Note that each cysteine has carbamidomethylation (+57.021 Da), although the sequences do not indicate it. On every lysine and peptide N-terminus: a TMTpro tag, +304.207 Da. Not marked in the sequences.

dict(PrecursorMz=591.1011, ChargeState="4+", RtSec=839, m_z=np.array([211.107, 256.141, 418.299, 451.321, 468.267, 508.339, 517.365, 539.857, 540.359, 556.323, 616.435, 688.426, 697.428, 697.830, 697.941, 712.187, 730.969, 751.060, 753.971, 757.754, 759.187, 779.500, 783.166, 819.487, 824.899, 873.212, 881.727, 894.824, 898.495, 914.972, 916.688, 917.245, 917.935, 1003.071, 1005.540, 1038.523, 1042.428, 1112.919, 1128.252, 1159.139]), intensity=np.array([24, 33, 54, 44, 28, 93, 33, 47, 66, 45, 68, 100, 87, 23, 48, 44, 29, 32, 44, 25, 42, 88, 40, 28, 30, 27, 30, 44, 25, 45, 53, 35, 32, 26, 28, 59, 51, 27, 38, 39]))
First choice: LIDKLDSLMSEGK [99%]
Mods: only the fixed ones
Error: -2.3 ppm
Intensity explained: 28%
Bond coverage: 7 of 12
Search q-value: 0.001
Protein: Dedicator of cytokinesis protein 4 (DOCK4, Q8N1I0)
Order taken from the database: I2-K4, L5-S7, S10-E11
What each peak is: 418.299 b1, 451.321 y1, 508.339 y2, 539.857 b4²⁺, 688.426 b7-H2O²⁺, 697.428 b7²⁺, 753.971 b8²⁺, 819.487 b9²⁺

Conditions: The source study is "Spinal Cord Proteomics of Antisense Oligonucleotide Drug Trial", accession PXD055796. Origin (species): Homo sapiens. Experimental condition: run type: fraction series; material: spinal cord tissue; extract: high-pH reversed-phase peptide fraction; fraction: 24. Proteins were cut into peptides with trypsin. Instrument: Orbitrap Astral (fragmentation by HCD).